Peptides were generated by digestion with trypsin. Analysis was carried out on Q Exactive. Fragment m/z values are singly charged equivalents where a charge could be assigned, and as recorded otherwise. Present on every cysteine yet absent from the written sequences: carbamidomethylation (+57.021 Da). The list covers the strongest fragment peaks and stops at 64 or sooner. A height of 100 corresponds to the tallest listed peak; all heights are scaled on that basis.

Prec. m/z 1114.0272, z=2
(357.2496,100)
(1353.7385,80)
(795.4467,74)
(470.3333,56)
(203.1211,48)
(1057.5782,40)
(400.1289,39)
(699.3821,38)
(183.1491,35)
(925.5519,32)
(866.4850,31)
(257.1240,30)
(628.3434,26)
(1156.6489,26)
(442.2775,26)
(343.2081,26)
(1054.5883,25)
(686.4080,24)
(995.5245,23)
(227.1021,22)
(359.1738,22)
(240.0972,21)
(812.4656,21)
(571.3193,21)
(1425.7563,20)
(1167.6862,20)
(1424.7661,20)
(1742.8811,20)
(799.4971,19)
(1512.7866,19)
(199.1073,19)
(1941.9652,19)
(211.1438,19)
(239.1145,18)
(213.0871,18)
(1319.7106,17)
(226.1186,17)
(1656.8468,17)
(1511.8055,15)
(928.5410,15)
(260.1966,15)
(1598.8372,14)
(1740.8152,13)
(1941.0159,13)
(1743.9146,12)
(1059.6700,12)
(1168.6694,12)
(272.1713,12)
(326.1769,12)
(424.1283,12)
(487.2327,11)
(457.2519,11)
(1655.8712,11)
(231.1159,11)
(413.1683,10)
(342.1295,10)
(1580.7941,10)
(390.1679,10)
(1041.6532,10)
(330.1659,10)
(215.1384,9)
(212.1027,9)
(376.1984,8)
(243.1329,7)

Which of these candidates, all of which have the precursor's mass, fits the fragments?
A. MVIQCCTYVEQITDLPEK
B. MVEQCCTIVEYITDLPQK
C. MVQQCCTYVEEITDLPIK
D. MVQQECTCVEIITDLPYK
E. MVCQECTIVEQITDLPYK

Pick C, MVQQCCTYVEEITDLPIK. A count of matched b and y ions gives 1 for A, 1 for B, 14 for C, 4 for D and 1 for E.

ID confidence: firm, 99%
Interpreted peaks: 203.1211 = a2, 231.1159 = b2, 260.1966 = y2, 330.1659 = ITD internal, 357.2496 = y3, 359.1738 = b3, 470.3333 = y4, 487.2327 = b4, 686.4080 = y6, 799.4971 = y7, 928.5410 = y8, 1057.5782 = y9, 1156.6489 = y10, 1319.7106 = y11, 1580.7941 = y13, 1740.8152 = y14